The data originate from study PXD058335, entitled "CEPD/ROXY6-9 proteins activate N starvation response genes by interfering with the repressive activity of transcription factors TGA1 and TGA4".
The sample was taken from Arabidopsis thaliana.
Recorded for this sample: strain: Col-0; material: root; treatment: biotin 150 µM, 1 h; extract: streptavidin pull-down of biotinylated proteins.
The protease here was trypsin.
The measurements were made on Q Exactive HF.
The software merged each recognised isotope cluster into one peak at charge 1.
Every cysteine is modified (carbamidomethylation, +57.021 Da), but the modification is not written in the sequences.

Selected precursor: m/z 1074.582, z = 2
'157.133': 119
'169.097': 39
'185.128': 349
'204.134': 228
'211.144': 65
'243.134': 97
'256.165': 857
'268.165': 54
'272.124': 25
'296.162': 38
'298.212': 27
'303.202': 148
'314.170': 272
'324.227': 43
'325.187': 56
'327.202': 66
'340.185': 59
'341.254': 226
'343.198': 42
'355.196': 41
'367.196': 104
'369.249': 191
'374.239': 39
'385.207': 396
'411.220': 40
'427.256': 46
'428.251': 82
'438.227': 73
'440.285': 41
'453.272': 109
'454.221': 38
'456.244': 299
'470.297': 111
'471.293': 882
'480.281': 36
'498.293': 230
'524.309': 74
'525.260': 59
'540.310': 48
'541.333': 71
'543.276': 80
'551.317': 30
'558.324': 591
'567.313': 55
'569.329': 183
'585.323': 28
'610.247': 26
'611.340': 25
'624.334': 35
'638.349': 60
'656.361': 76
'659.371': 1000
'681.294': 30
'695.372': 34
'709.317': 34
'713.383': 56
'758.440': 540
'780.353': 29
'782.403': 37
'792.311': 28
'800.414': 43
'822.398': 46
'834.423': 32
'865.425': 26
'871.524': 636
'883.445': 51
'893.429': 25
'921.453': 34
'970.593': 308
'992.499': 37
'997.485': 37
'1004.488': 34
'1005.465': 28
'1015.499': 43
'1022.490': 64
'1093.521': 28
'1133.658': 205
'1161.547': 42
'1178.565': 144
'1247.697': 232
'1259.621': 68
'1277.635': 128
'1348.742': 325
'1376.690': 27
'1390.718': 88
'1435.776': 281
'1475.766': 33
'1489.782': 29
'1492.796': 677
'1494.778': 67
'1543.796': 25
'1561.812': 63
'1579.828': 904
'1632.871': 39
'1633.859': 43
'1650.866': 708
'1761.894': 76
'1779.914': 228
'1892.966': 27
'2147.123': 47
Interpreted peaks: y2 at 204.13; y3 at 303.20; y4 at 374.24; y5 at 471.29; y6 at 558.32; y7 at 659.37; y8 at 758.44; y9 at 871.52; y10 at 970.59; y11 at 1133.66; y12 at 1247.70; y13 at 1348.74; y14 at 1435.78; y15 at 1492.80; y16 at 1579.83; y17 at 1650.87; y18 at 1779.91; b2 at 185.13; b3 at 256.17; b4 at 369.25; b5 at 498.29; b6 at 569.33; b7 at 656.36; b8 at 713.38; b9 at 800.41; b11 at 1015.50; b12 at 1178.57; b13 at 1277.64; b14 at 1390.72; b15 at 1489.78; y6-H2O at 540.31; y15-NH3 at 1475.77; y16-H2O at 1561.81; y17-H2O at 1632.87; y18-H2O at 1761.89; b5-H2O at 480.28; b6-H2O at 551.32; b7-H2O at 638.35; b8-H2O at 695.37; b9-H2O at 782.40; b10-H2O at 883.45; b11-H2O at 997.49; b12-NH3 at 1161.55; b13-H2O at 1259.62; a2 at 157.13; a4 at 341.25; a5 at 470.30; a6 at 541.33; int PA at 169.10; int LE at 243.13; int PAV at 268.17; int ALE-H2O at 296.16; int ALE at 314.17; int PAVG at 325.19; int SPAV at 355.20; int AALE at 385.21
Match: LAALEASGSTNYVLVTSPAVGK
Match confidence: 99%
Chemical formula: C95H158N24O32
Calculated monoisotopic mass: 2147.1474 Da
Explained intensity: 85%
Bonds covered: 19 of 21
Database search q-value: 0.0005
Measured neutral mass: 2147.149 Da